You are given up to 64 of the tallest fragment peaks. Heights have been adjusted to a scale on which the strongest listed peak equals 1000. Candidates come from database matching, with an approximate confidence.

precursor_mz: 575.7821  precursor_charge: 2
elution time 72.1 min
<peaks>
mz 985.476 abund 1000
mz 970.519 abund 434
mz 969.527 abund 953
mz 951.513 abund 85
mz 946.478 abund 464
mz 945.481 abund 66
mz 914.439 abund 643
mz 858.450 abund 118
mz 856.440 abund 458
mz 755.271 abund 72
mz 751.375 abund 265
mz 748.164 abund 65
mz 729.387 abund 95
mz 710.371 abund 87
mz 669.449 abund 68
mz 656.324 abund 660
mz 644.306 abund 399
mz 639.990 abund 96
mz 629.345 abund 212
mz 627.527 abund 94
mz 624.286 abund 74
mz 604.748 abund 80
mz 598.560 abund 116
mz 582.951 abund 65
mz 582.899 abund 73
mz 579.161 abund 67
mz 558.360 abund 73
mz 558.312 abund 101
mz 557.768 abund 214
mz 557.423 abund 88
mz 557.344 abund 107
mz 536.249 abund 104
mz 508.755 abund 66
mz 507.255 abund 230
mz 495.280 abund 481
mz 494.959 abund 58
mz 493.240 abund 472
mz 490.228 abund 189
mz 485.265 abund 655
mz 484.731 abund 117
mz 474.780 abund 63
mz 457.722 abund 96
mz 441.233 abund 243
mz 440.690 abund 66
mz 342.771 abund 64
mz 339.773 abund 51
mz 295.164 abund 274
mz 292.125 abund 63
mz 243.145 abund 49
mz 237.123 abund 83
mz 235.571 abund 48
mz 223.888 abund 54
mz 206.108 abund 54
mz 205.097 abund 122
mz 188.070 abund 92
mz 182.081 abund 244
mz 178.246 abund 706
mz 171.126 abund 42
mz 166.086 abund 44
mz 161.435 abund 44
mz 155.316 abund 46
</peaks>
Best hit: KTYNPFYAF
Confidence: confident, 99%
Modifications: none
Elemental formula: C58H75N11O14
Explained intensity: 29%
Cleavages seen: 4 of 8
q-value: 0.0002
Source protein: Nucleolar MIF4G domain-containing protein 1 (NOM1, Q5C9Z4)
Protein positions: 701-709
Order not fixed by the main ion series: K1-N4, P5-F6
Peak annotations: 166.086 y1, 237.123 y2, 457.722 b7++, 484.731 b8-NH3++, 490.228 b4-NH3, 493.240 b8++, 507.255 b4, 644.306 y5, 751.375 b6, 914.439 b7, 985.476 b8
Another precursor seems to contribute: PTEISQSLLY (2+), giving 182.081 y1, 295.164 y2, 441.233 b4, 495.280 y4, 656.324 b6, 710.371 y6, 856.440 b8, 969.527 b9

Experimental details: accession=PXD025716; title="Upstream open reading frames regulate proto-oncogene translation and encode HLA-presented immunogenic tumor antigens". The sample comes from Homo sapiens. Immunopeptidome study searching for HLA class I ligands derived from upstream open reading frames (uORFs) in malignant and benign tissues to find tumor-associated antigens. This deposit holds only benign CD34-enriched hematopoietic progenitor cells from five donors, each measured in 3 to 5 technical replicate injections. Conditions of this sample: material: CD34-enriched hematopoietic progenitor cells from mobilized blood; clinical group: benign (no hematological malignancy); extract: HLA class I peptides (W6/32 immunoaffinity); method: nano-LC-MS/MS, Orbitrap Fusion Lumos, CID, positive. Proteolytic digestion was not part of the sample preparation. Which fragmentation method? CID.